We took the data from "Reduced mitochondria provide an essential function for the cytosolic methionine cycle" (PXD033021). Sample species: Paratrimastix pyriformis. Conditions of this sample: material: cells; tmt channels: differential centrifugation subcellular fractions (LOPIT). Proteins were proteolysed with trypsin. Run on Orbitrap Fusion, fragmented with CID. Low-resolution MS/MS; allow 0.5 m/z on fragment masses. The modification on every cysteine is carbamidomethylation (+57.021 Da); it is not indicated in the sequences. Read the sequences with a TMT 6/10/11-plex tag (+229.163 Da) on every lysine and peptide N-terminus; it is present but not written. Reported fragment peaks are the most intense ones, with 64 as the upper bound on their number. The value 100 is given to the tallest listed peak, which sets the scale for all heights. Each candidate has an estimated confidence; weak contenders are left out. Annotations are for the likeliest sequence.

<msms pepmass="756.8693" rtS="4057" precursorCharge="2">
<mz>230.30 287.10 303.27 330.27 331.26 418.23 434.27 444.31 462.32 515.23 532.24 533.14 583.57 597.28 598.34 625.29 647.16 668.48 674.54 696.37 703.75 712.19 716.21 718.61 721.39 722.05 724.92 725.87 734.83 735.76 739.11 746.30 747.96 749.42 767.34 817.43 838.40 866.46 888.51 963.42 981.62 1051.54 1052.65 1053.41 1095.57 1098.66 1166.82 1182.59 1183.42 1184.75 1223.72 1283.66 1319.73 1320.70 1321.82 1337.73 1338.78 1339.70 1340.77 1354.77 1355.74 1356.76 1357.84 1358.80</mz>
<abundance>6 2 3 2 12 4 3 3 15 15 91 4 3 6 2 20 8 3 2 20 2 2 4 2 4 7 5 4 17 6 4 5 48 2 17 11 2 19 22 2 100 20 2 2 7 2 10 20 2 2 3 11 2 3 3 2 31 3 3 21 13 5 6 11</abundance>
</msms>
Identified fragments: b7 (981.62), y5 (532.24), precursor-H2O^2 (747.96), b11 (1338.78), y9 (888.51), y10 (1051.54), b4 (696.37), b3 (625.29), y11 (1182.59), b6 (866.46), b5 (767.34), y5-NH3 (515.23), b2 (462.32), b1 (331.26), y8 (817.43), b8 (1095.57), a3 (597.28), y7 (746.30), y4 (418.23), y5 13C (533.14), a2 (434.27), b11-H2O (1320.70), b2-H2O (444.31), b11 13C (1339.70), b10 (1223.72), a1 (303.27), a4 (668.48), b11-H2O 13C (1321.82), y3-NH3 (330.27), b5-H2O (749.42), y11 13C (1183.42), b7-H2O (963.42), y10 13C (1052.65)
Candidate: TMYAAVDNAGDR
Reliability: very high
Measured neutral mass: 1511.724 Da